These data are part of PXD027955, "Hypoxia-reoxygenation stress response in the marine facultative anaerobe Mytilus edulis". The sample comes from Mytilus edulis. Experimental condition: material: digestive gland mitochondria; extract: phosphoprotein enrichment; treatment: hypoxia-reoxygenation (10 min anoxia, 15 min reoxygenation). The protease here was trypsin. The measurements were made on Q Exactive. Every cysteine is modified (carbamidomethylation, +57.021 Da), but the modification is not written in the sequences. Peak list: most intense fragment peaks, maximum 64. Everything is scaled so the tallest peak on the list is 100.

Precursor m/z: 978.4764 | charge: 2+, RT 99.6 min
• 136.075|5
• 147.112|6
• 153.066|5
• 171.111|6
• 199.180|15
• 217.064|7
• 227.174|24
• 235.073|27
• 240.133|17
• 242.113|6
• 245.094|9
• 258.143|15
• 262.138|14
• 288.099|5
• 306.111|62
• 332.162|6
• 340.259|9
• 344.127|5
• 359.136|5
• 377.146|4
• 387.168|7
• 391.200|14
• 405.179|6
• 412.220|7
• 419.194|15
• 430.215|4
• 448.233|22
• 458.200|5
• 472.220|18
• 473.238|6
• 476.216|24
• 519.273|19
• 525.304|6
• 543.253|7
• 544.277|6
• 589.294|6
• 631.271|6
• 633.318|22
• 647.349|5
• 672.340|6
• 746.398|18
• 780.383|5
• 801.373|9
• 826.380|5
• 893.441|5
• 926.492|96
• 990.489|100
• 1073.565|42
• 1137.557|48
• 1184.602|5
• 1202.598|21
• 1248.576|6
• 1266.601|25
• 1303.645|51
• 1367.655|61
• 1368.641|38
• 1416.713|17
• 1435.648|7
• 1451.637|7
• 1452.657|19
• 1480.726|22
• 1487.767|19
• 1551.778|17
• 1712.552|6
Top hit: AVSM(+15.99)ALTEFPM(+15.99)LNASVDK
Match probability: 0.99
PTMs: oxidation on M4 and oxidation on M11
Formula: C84H138N20O29S2
Monoisotopic mass: 1954.9380 Da
Error: +0.1 ppm
Cleavages seen: 15 of 17
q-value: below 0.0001
Measured neutral mass: 1954.938 Da
Residues whose order the peaks leave open: A1-V2, S15-V16
Peak annotations: y1+ (147.11) | y2+ (262.14) | y4+ (448.23) | y5+ (519.27) | y6+ (633.32) | y7+ (746.40) | y8+ (893.44) | y9+ (990.49) | y10+ (1137.56) | y11+ (1266.60) | y12+ (1367.66) | y13+ (1480.73) | y14+ (1551.78) | b2+ (171.11) | b3+ (258.14) | b4+ (405.18) | b5+ (476.22) | b6+ (589.29) | y9-CH4SO+ (926.49) | y11-CH4SO+ (1202.60) | y11-H2O+ (1248.58) | y12-CH4SO+ (1303.65) | y14-CH4SO+ (1487.77) | b3-H2O+ (240.13) | b4-H2O+ (387.17) | b5-CH4SO+ (412.22) | b5-H2O+ (458.20) | b6-CH4SO+ (525.30) | b7-H2O+ (672.34) | b8-H2O+ (801.37) | int(SM(+15.99)-H2O) (217.06) | int(SM(+15.99)) (235.07) | int(PM(+15.99)) (245.09) | int(SM(+15.99)A-H2O) (288.10) | int(SM(+15.99)A) (306.11) | int(M(+15.99)AL) (332.16) | int(SM(+15.99)AL) (419.19) | int(PM(+15.99)LN) (472.22) | int(PM(+15.99)LNA) (543.25)